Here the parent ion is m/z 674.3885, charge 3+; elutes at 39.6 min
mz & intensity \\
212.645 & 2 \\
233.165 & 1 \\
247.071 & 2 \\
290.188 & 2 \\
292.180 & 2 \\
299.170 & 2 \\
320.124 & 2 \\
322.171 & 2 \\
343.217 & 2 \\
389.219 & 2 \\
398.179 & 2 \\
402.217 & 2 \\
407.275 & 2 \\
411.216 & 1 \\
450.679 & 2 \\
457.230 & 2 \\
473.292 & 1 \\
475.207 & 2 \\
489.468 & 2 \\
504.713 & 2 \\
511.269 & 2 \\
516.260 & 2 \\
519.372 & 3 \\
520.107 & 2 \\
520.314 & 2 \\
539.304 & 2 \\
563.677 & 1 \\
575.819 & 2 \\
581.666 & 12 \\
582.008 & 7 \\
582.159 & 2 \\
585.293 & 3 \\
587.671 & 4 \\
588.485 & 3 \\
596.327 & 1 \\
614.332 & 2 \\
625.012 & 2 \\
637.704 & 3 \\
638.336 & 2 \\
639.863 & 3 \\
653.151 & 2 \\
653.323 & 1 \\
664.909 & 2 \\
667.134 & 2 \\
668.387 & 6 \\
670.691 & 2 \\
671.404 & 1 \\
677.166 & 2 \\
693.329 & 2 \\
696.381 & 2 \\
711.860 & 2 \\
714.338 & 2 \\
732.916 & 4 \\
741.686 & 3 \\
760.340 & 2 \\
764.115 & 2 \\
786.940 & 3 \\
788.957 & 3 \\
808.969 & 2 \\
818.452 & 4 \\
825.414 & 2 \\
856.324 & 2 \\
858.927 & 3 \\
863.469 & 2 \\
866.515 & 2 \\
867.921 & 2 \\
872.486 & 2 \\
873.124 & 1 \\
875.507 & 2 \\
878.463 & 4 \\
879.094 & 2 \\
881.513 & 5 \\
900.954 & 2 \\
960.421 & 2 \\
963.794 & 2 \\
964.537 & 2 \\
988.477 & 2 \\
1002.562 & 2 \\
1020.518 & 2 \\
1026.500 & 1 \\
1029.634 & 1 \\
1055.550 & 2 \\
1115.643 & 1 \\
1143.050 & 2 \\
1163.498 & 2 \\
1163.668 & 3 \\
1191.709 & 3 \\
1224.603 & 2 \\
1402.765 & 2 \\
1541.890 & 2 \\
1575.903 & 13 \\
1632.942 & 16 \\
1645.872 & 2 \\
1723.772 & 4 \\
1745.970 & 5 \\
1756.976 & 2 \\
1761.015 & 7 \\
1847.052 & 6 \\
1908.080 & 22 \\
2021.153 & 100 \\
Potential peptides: unassigned

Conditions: The sample was taken from Homo sapiens. Proteolysis was carried out with trypsin. Instrument | maXis.